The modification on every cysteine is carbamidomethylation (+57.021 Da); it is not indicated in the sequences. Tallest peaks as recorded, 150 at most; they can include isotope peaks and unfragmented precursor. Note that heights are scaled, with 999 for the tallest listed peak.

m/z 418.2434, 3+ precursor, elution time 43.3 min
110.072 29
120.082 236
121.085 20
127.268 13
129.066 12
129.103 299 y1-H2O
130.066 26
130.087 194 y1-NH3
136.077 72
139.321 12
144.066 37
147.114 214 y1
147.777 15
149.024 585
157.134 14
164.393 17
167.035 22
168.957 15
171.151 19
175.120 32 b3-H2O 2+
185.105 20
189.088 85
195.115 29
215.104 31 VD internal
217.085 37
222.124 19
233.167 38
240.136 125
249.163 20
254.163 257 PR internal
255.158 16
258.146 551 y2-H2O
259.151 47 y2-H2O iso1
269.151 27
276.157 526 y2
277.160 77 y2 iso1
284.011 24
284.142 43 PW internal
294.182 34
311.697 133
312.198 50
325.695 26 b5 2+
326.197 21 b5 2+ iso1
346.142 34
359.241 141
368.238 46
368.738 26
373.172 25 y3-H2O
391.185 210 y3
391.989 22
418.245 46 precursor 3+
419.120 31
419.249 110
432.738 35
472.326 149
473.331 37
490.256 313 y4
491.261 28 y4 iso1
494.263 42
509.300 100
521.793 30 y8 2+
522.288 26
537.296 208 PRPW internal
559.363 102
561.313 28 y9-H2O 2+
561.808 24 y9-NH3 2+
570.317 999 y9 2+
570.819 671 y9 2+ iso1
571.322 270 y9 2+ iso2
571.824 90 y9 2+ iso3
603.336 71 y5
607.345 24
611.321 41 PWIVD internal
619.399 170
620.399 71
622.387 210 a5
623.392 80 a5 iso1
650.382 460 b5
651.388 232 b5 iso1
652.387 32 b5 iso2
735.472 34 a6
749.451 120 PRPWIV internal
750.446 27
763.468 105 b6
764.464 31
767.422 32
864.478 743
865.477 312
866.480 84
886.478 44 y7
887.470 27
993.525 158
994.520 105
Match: LPRPWIVDEK [0.99]
Mods: none
Calculated monoisotopic mass: 1251.6976 Da
Explained intensity: 60%
Stretches of unproven order: P4-W5

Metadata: The sample was prepared from Homo sapiens. Digestion enzyme: trypsin. Peptide fragmentation: HCD.